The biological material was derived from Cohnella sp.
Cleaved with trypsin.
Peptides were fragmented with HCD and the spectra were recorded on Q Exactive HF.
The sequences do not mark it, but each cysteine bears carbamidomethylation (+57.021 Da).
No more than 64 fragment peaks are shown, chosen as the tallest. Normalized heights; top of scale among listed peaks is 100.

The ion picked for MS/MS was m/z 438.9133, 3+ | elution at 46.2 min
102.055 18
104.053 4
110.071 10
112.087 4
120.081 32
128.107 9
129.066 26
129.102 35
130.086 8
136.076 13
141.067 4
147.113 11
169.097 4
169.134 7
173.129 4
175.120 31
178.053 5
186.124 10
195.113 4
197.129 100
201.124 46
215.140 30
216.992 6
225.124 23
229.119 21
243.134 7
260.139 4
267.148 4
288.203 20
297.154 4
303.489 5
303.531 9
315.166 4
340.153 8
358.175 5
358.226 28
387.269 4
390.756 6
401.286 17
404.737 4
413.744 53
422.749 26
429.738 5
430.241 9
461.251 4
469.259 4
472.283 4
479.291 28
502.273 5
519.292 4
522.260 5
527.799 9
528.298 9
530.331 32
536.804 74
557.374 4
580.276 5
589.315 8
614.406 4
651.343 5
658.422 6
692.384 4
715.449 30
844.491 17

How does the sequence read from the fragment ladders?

Precursor: m/z 438.9133; charge: 3+; neutral mass: 1313.718 Da.

The y ions, taken from the C-terminus, build up from water plus a proton (19.018):
y1 175.120: +156.102 = R
y2 288.203: +113.083 = L/I
y3 401.286: +113.083 = L/I
y4 530.331: +129.045 = E
y5 658.422: +128.091 = K
y6 715.449: +57.027 = G
y7 844.491: +129.042 = E
Going from the last y ion to the whole peptide (MH+): 470.23 = a gap (residues unknown)

So far the sequence reads <470.23>EGKELLR, with masses in place of the unread parts. L = Leu or Ile.

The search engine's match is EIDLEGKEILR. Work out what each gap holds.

Gap 470.23 -> EIDL (470.238)
The whole peptide comes to 1313.719 Da, against 1313.718 measured.

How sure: very strong
Interpreted peaks: [(102.055, "a1"), (112.087, "immonium R-NH3"), (175.120, "y1"), (186.124, "internal GK"), (201.124, "internal ID-CO"), (215.140, "a2"), (225.124, "b2-H2O"), (229.119, "internal ID"), (243.134, "b2"), (288.203, "y2"), (297.154, "internal EGK-H2O"), (315.166, "internal EGK"), (340.153, "b3-H2O"), (358.226, "y6++"), (401.286, "y3"), (413.744, "y7-H2O++"), (422.749, "y7++"), (479.291, "y8++"), (527.799, "y9-H2O++"), (528.298, "y9-NH3++"), (530.331, "y4"), (536.804, "y9++"), (658.422, "y5"), (715.449, "y6"), (844.491, "y7")]